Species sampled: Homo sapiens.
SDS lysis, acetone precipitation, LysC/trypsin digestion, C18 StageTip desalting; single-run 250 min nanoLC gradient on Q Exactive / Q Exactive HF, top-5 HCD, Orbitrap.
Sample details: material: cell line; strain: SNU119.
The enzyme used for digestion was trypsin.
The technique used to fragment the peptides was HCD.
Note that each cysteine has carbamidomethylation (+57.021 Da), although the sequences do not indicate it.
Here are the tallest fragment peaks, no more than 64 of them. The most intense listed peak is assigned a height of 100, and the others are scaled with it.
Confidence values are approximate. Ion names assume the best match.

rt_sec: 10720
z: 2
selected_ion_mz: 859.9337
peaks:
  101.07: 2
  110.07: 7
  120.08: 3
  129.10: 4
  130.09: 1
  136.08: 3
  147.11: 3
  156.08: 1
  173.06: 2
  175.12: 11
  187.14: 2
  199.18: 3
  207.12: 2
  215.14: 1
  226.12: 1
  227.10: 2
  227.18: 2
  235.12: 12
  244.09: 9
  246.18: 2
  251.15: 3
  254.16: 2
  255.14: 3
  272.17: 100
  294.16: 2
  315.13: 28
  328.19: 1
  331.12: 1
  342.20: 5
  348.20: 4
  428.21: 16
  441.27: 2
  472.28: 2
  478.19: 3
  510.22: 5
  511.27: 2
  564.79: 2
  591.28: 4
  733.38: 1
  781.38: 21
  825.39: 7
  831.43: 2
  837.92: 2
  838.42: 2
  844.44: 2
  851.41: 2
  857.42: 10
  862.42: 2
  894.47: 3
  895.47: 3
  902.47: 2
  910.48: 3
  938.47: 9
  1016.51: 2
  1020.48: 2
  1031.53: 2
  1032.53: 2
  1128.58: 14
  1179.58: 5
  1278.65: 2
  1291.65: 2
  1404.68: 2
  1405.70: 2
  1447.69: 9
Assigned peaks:
175.12 → y1 +R
272.17 → y2 +P
781.38 → y7
894.47 → y8 +L
1031.53 → y9 +H
1128.58 → y10 +P
564.79 → y10(2+)
1291.65 → y11 +Y
173.06 → b1 +[Carbamyl]-E
244.09 → b2 +A
315.13 → b3 +A
428.21 → b4 +L
591.28 → b5 +Y
825.39 → b7 +PH
938.47 → b8 +L
1447.69 → b13
254.16 → y2-H2O
255.14 → y2-NH3
910.48 → a8
851.41 → p-NH3(2+)
207.12 → internal PH-CO
227.10 → internal PE
235.12 → internal PH
251.15 → internal HL
348.20 → internal PHL
510.22 → internal PPEAD
511.27 → internal LYPH
110.07 → immonium H
136.08 → immonium Y
1032.53 → y9 13C
Proposed sequence: [Carbamyl]-EAALYPHLPPEADPR, 0.99
Elemental formula: C77H115N21O24
Monoisotopic mass: 1717.8424 Da
From protein: Sequestosome-1 (SQSTM1, Q13501)
Taxon: Homo sapiens
Measured neutral mass: 1717.853 Da
Stretches of unproven order: P9-D13